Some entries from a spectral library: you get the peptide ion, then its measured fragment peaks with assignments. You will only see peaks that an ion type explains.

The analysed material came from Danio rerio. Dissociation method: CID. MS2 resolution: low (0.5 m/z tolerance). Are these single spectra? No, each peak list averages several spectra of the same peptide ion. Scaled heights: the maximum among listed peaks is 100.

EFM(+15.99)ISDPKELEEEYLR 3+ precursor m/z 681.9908
[288.2, 7.8] y2
[406.2, 69.9] b3-H2O
[407.2, 15.3] b3-H2O 13C
[451.4, 11.1] y3
[519.2, 21.4] b4-H2O
[580.4, 12.9] y4
[581.4, 5.3] y4 13C
[606.4, 23.1] b5-H2O
[607.4, 7.3] b5-H2O 13C
[653.4, 93.5] y10^2
[659.4, 10.9] b11-H2O^2
[676.0, 31.7] parent-H2O^3
[709.6, 19.7] y5
[711.0, 34.2] y11^2
[721.4, 5.1] b6-H2O
[724.0, 5.0] b12-H2O^2
[745.4, 6.6] y12-H2O^2
[754.4, 100.0] y12^2
[788.4, 11.9] b13-H2O^2
[811.0, 36.4] y13^2
[838.4, 16.3] y6
[839.4, 5.4] y6 13C
[870.0, 6.5] b14-H2O^2
[884.4, 11.7] y14^2
[926.4, 9.6] b15-H2O^2
[1075.6, 7.4] b9-H2O
[1317.6, 4.9] b11-H2O
Confidence in the match: secure, 99%

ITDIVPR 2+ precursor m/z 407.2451
[272.2, 7.4] y2
[330.2, 6.9] b3
[371.2, 17.9] y3
[372.2, 5.8] y3 13C
[398.2, 40.6] parent-H2O^2
[443.2, 8.8] b4
[484.4, 8.5] y4
[542.4, 3.9] b5
[599.4, 100.0] y5
[600.4, 25.1] y5 13C
[700.4, 10.3] y6
[701.4, 4.8] y6 13C
Confidence in the match: probable, 95%

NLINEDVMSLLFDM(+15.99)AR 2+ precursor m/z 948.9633
[393.2, 21.8] y3
[508.2, 63.8] y4
[509.2, 20.6] y4 13C
[655.4, 100.0] y5
[656.4, 38.8] y5 13C
[768.4, 94.8] y6
[769.4, 42.7] y6 13C
[781.4, 18.6] b7-NH3
[835.4, 19.2] y14^2
[881.6, 33.9] y7
[882.4, 17.9] y7 13C
[912.4, 20.2] b8-NH3
[929.4, 17.2] b8
[940.4, 41.5] parent-H2O^2
[968.6, 63.7] y8
[969.6, 34.2] y8 13C
[1099.6, 53.4] y9
[1100.6, 29.6] y9 13C
[1111.6, 15.0] b10-H2O
[1112.6, 21.2] b10-NH3
[1113.6, 14.5] b10-NH3 13C
[1129.6, 24.0] b10
[1130.6, 15.7] b10 13C
[1198.6, 16.6] y10
[1225.6, 23.7] b11-NH3
[1242.6, 32.3] b11
[1243.6, 24.3] b11 13C
[1313.8, 16.2] y11
[1372.8, 18.2] b12-NH3
[1389.8, 26.1] b12
[1556.8, 24.9] y13
[1557.8, 18.6] y13 13C
Confidence in the match: secure, 99%

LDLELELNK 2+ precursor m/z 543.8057
[229.0, 32.3] b2
[471.2, 36.4] b4
[503.4, 68.1] y4
[534.8, 79.1] parent-H2O^2
[584.4, 28.3] b5
[616.4, 88.5] y5
[617.4, 32.7] y5 13C
[713.4, 60.5] b6
[745.6, 34.6] y6
[858.6, 100.0] y7
[859.6, 46.0] y7 13C
Confidence in the match: secure, 98%